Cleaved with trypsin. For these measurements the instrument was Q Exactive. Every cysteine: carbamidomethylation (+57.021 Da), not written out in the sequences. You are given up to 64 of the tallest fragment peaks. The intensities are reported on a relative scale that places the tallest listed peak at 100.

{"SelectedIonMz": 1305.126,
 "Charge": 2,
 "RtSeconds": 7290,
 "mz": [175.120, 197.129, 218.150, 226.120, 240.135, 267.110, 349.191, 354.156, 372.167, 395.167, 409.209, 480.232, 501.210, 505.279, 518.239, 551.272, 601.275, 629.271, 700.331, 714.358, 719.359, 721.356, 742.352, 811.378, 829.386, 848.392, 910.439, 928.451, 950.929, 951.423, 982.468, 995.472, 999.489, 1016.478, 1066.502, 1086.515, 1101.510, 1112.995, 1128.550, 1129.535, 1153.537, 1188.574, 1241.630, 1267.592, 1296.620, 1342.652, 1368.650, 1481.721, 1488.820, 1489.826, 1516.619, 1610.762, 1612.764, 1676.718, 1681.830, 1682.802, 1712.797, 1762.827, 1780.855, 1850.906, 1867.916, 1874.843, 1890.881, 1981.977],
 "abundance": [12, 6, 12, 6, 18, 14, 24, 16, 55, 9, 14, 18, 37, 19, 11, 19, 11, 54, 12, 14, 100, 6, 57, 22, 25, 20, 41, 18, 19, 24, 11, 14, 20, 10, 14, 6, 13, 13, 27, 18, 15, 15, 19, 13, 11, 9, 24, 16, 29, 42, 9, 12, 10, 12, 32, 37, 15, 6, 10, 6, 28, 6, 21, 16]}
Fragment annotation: 742.35 = b6 | 372.17 = b3 | 629.27 = b5 | 910.44 = b8-H2O | 501.21 = b4 | 1128.55 = b10 | 829.39 = b7 | 811.38 = b7-H2O | 999.49 = b9 | 1241.63 = b11 | 928.45 = b8 | 354.16 = b3-H2O | 714.36 = a6 | 601.28 = a5 | 982.47 = b9-NH3 | 1780.86 = y16 | 395.17 = internal HEQ | 1342.65 = b12 | 1762.83 = y16-H2O
Candidate peptides:
#1 AYHEQLSVAEITTACFEPANQMV, probability 0.90
Matched intensity: 36%
Bond coverage: 10 of 22
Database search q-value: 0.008
Neutral mass: 2608.237 Da
Order not shown by the fragments: A1-H3, T13-V23